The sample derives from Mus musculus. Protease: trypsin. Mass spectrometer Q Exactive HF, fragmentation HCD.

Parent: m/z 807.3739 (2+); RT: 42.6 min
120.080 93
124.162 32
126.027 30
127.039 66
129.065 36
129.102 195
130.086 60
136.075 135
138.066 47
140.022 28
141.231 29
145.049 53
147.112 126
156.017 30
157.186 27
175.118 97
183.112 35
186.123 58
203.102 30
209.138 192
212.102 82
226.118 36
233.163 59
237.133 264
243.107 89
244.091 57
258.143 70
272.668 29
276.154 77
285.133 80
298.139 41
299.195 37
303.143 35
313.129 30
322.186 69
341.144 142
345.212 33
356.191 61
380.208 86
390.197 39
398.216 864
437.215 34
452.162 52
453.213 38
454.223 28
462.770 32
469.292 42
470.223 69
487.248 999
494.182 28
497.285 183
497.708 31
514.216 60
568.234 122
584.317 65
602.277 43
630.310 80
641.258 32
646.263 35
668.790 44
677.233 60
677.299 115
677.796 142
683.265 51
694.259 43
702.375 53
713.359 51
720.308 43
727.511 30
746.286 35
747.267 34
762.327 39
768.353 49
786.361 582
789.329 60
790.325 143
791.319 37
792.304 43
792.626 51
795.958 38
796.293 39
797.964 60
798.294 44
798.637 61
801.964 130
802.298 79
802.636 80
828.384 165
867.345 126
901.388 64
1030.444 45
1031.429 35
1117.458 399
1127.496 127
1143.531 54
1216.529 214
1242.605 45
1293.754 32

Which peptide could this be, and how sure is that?
1. LFHVSEDPSDPNEK, probability 0.99

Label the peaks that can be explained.
* 487.248 = y4
* 398.216 = b3
* 786.361 = y7
* 1117.458 = y10
* 237.133 = HV internal
* 1216.529 = y11
* 129.102 = y1-H2O
* 209.138 = HV-CO internal
* 497.285 = b4
* 828.384 = b7
* 341.144 = PNE internal
* 677.796 = y12²⁺ 13C
* 1127.496 = b10
* 147.112 = y1
* 677.299 = y12²⁺
* 120.080 = Imm-F
* 380.208 = b3-H2O
* 212.102 = PN internal
* 285.133 = FH internal
* 276.154 = y2
* 258.143 = y2-H2O
* 470.223 = y4-NH3
* 584.317 = b5
* 901.388 = y8
* 130.086 = y1-NH3
* 233.163 = a2
* 244.091 = NE internal
* 713.359 = b6
* 768.353 = y7-H2O
* 668.790 = y12-NH3²⁺
* 602.277 = y5
* 469.292 = a4
* 390.197 = y3

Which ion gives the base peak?
The ion at m/z 487.248 is y4, corresponding to the last 4 residues (PNEK), charge 1+.

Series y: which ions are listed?
y1, y2, y3, y4, y5, y7, y8, y10, y11 and y12.

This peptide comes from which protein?
Glycogen debranching enzyme (Agl, F8VPN4), residues 1338 to 1351.

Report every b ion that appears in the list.
b3, b4, b5, b6, b7 and b10.